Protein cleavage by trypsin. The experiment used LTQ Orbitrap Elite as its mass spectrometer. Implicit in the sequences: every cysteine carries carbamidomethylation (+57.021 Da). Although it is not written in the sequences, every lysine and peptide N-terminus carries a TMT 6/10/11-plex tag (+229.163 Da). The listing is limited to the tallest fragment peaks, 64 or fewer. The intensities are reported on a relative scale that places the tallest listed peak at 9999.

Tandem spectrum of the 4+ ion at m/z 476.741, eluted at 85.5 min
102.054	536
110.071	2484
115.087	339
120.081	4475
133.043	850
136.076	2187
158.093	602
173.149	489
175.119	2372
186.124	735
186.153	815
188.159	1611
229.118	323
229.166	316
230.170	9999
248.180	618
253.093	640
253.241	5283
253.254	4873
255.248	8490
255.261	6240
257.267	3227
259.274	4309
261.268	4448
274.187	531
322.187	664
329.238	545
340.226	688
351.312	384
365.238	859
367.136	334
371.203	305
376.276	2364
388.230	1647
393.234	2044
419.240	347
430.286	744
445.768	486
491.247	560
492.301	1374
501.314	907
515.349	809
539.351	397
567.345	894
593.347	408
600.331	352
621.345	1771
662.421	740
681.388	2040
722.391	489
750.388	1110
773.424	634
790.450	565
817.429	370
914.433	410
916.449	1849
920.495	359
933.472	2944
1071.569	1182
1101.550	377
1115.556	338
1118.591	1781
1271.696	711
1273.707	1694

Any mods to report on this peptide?
No.

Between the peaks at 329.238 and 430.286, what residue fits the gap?
A difference of 101.048 is observed; it matches threonine (T), residue mass 101.048.

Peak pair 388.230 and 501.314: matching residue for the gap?
The spacing of 113.084 matches leucine or isoleucine (L/I), whose residue mass is 113.084.

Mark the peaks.
175.119: y1 | 274.187: y2 | 388.230: y3 | 501.314: y4 | 329.238: b1 | 430.286: b2 | 567.345: b3 | 681.388: b4 | 933.472: b6 | 158.093: y1-NH3 | 371.203: y3-NH3 | 916.449: b6-NH3 | 539.351: a3 | 367.136: NHD internal | 110.071: Imm-H | 120.081: Imm-F | 133.043: Imm-C(cam) | 136.076: Imm-Y | 230.170: whole tag

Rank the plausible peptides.
VTHNHDYFCINVR
Est. probability: 0.99
Not ruled out: nothing close

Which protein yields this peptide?
Galectin domain-containing protein (MGAL_10B027317, A0A8B6H9D5), residues 32 to 44 (other genes whose proteins hold it: 1).

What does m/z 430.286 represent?
Assignment for m/z 430.286: b2, i.e. the first 2 residues (VT), charge 1+.